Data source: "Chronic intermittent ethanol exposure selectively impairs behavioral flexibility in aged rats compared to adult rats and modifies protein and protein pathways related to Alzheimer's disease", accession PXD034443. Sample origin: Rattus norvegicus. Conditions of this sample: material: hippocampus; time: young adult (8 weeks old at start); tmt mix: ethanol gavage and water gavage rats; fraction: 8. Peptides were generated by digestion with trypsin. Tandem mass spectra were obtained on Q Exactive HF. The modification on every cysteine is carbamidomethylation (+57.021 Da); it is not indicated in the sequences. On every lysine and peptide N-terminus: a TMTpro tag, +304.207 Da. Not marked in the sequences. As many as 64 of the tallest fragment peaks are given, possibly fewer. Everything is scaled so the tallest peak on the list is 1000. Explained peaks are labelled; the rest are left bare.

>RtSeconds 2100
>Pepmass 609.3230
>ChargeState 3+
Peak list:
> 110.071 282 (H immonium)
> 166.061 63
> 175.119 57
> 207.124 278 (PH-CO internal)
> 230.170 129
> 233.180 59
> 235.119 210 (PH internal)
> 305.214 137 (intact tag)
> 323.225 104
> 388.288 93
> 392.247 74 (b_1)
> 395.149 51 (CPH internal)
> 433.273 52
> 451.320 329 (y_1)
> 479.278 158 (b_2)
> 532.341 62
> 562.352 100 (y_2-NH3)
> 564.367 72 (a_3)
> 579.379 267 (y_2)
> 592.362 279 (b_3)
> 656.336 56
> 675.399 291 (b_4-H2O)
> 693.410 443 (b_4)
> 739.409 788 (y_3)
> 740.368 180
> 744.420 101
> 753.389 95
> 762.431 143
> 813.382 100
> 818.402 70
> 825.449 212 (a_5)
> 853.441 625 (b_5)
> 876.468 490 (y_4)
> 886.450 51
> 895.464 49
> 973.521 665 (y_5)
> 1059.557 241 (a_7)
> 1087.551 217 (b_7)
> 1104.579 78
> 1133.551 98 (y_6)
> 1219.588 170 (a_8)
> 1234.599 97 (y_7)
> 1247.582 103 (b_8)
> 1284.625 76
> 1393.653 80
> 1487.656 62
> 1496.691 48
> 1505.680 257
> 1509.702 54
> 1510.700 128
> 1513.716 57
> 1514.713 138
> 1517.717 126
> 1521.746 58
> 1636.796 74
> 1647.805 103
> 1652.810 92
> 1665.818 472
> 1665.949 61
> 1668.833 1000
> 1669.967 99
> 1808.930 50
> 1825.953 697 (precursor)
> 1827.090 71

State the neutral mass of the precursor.
It comes to 1824.947 Da, via (m/z − 1.00728) × 3.

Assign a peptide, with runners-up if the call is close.
* SSLTCPHCQK (0.99)

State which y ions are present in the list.
y1, y2, y3, y4, y5, y6 and y7.

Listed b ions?
b1, b2, b3, b4, b5, b7 and b8.

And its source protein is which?
ubiquitinyl hydrolase 1 (Usp31, D3ZU27), residues 285 to 294.